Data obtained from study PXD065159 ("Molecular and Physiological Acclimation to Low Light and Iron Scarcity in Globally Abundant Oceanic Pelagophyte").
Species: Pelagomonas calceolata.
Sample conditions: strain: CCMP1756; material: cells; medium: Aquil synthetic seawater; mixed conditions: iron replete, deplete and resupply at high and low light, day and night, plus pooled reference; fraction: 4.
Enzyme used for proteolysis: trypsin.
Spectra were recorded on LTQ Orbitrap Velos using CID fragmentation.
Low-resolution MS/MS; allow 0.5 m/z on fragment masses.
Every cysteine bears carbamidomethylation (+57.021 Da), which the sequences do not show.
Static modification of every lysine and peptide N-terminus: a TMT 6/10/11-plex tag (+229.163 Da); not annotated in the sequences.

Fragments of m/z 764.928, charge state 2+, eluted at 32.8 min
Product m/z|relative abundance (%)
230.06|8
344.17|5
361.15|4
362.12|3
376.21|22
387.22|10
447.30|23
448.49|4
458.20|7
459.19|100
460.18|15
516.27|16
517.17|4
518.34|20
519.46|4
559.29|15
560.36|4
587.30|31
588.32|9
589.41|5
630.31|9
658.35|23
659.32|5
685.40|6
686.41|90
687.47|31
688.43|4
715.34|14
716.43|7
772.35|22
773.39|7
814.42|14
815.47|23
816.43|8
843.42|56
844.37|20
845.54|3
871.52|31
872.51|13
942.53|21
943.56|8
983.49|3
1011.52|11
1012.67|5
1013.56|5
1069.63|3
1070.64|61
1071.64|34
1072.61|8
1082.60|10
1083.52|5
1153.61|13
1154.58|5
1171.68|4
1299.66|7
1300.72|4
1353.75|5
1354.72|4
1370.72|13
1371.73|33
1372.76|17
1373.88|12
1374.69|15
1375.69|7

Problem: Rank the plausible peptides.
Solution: GGDGAAGGAPAAAK (confident)

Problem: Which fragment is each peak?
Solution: 344.17 (b2), 376.21 (y1), 447.30 (y2), 448.49 (y2 13C), 459.19 (b3), 460.18 (b3 13C), 516.27 (b4), 517.17 (b4 13C), 518.34 (y3), 519.46 (y3 13C), 559.29 (a5), 587.30 (b5), 588.32 (b5 13C), 589.41 (y4), 630.31 (a6), 658.35 (b6), 659.32 (b6 13C), 686.41 (y5), 687.47 (y5 13C), 715.34 (b7), 716.43 (b7 13C), 772.35 (b8), 773.39 (b8 13C), 814.42 (y7), 843.42 (b9), 844.37 (b9 13C), 871.52 (y8), 872.51 (y8 13C), 942.53 (y9), 943.56 (y9 13C), 983.49 (a11), 1011.52 (b11), 1012.67 (b11 13C), 1013.56 (y10), 1070.64 (y11), 1071.64 (y11 13C), 1082.60 (b12), 1083.52 (b12 13C), 1153.61 (b13), 1154.58 (b13 13C)

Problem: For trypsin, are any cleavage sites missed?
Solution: None.